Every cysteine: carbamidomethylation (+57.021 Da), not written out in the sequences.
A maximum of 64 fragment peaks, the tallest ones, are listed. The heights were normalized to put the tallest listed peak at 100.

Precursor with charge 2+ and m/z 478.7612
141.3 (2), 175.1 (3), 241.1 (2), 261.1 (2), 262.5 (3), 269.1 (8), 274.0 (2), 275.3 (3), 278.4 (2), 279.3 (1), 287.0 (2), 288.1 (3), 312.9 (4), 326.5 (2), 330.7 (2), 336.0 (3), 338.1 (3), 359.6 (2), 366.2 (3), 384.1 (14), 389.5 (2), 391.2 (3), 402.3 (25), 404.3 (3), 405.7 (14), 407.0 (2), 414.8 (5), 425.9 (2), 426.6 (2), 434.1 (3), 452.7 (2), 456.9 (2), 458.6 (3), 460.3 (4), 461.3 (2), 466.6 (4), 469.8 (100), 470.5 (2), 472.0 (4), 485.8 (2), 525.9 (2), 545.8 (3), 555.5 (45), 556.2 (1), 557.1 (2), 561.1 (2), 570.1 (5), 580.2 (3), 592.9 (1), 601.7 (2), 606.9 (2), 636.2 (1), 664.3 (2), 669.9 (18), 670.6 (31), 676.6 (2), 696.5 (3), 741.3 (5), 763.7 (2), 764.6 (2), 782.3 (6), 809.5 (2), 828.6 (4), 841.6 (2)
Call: AGSADPVAIR
Probability: 99%
Mods: none; Theoretical neutral mass: 955.5087 Da; Precursor mass error: -0.9 ppm; Matched intensity: 60%; Backbone bonds with an ion: 5 of 9; Order taken from the database: A1-G2, S3-A4, V7-I9
Ion assignments: 175.1 = y1; 384.1 = b5-H2O; 402.3 = b5; 405.7 = y8-H2O++; 458.6 = y4; 469.8 = precursor-H2O++; 555.5 = y5; 670.6 = y6; 764.6 = b9-H2O; 828.6 = y8

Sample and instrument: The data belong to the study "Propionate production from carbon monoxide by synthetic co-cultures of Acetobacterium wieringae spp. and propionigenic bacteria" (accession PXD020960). Species listed for the study: Acetobacterium wieringae and Anaerotignum neopropionicum DSM 3847. Enzyme: trypsin. The fragmentation method was CID, and the measurements were made on LTQ Orbitrap. MS2 resolution: low (0.5 m/z tolerance).